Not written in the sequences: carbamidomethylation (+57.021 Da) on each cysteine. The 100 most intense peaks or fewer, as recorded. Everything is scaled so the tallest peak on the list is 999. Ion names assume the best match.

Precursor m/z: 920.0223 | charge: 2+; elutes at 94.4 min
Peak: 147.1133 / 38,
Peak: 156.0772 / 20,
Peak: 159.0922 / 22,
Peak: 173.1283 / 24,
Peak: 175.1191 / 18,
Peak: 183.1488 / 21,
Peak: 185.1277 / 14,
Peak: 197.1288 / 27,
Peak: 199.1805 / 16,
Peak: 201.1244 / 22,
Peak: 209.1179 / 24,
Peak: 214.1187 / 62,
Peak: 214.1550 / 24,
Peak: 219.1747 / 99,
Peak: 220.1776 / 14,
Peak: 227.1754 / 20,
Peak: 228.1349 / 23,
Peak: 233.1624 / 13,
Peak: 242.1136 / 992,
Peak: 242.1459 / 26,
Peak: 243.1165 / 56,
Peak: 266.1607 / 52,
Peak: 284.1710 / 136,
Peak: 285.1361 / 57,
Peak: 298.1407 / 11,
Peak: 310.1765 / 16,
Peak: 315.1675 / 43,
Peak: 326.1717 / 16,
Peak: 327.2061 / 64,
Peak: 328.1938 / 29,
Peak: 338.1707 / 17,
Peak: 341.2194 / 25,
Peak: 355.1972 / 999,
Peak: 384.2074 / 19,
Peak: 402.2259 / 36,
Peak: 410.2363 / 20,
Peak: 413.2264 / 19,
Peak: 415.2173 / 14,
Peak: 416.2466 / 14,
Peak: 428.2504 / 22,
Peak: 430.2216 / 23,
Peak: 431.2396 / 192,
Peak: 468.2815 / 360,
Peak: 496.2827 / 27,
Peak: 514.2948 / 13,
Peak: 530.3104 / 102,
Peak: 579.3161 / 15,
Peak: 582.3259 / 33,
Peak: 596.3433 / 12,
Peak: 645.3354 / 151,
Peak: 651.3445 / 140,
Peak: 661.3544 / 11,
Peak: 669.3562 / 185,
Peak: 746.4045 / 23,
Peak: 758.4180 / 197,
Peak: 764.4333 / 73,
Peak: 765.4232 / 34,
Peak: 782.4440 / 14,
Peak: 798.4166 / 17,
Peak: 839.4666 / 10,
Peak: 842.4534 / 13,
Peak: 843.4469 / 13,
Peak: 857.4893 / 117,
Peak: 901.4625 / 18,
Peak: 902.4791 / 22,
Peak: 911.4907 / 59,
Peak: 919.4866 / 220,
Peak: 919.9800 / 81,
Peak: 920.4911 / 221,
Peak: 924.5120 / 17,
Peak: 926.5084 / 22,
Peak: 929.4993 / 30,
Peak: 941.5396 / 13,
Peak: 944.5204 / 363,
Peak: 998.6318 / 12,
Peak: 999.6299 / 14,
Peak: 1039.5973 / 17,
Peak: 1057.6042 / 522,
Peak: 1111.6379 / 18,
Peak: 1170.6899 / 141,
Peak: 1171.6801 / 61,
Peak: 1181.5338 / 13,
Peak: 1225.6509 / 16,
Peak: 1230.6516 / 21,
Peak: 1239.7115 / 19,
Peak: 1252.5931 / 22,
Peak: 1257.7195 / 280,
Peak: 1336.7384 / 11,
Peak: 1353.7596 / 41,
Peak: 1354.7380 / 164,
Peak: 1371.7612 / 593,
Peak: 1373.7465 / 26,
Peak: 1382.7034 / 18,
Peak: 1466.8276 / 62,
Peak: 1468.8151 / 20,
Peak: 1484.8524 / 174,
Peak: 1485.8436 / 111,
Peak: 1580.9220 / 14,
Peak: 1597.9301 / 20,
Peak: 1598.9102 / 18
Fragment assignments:
m/z 355.1972: b3
m/z 242.1136: b2
m/z 1371.7612: y12
m/z 1057.6042: y9
m/z 944.5204: y8
m/z 468.2815: b4
m/z 1257.7195: y11
m/z 758.4180: y6
m/z 431.2396: y3
m/z 669.3562: b6
m/z 1484.8524: y13
m/z 1354.7380: y12-17
m/z 645.3354: y5
m/z 1170.6899: y10
m/z 651.3445: b6-18
m/z 284.1710: y2
m/z 857.4893: y7
m/z 1485.8436: y13 iso1
m/z 530.3104: y4
m/z 764.4333: b7-18
m/z 327.2061: a3
m/z 214.1187: a2
m/z 1466.8276: y13-18
m/z 285.1361: internal FH
m/z 243.1165: b2 iso1
m/z 266.1607: y2-18
m/z 315.1675: internal LNS
m/z 1353.7596: y12-18
m/z 147.1133: y1
m/z 582.3259: b5
m/z 341.2194: internal LLN
m/z 173.1283: internal SI-28
m/z 228.1349: internal LN
m/z 201.1244: internal SI
m/z 926.5084: y8-18
m/z 428.2504: internal LLNS
m/z 227.1754: internal LL
m/z 1597.9301: y14
m/z 1239.7115: y11-18
m/z 413.2264: y3-18
m/z 1039.5973: y9-18
m/z 338.1707: b3-17
m/z 199.1805: internal LL-28
m/z 415.2173: internal SVID
m/z 782.4440: b7
Candidates:
#1 [Acetyl]-AQLLNSILSVIDVFHK (confident)
Modifications: acetylation on the N-terminus
Molecular formula: C85H139N21O24
Calculated mass: 1838.0302 Da
Intensity explained: 80%
Cleavages seen: 14 of 15
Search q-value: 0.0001
Species: Homo sapiens
Residues the ladder does not order: A1-Q2

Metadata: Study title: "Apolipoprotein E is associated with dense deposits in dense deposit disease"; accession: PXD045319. Species: Homo sapiens. Conditions of this sample: material: laser-microdissected glomeruli (FFPE kidney biopsy); clinical group: dense deposit disease. Proteolytic enzyme: trypsin.